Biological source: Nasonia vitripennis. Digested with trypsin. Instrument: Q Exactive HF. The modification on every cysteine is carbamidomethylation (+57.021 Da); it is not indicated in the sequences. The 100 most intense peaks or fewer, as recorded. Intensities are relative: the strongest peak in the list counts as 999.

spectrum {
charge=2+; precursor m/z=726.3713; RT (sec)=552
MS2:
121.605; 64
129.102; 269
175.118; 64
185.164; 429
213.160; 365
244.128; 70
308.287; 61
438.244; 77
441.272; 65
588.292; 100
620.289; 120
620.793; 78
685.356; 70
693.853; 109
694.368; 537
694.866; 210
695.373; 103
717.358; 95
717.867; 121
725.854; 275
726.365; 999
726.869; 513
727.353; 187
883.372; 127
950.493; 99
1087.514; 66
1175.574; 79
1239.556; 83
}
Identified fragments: 129.102 -> y1-H2O | 185.164 -> a2 | 213.160 -> b2 | 244.128 -> internal DK | 438.244 -> y4-CH4SO | 441.272 -> b4 | 588.292 -> y10-CH4SO 2+ | 620.289 -> y10 2+ | 620.793 -> y10 2+ isotope | 694.368 -> parent-CH4SO 2+ | 694.866 -> parent-CH4SO 2+ isotope | 695.373 -> parent-CH4SO 2+ 2nd isotope | 717.358 -> parent-H2O 2+ | 717.867 -> parent-NH3 2+ | 726.365 -> parent 2+ | 726.869 -> parent 2+ isotope | 883.372 -> y7 | 950.493 -> b8 | 1175.574 -> y10-CH4SO
Proposed sequence: VIIDKHEDHM[Oxidation]AK, 0.90
Calculated mass: 1450.7238 Da
Precursor mass error: +2.9 ppm
Matched intensity: 82%
Protein: 26S proteasome non-ATPase regulatory subunit 1 (100114985, A0A7M7LUF2)
Location: 734-745
Order not fixed by the main ion series: V1-I2, I3-D4, H6-D8, H9-K12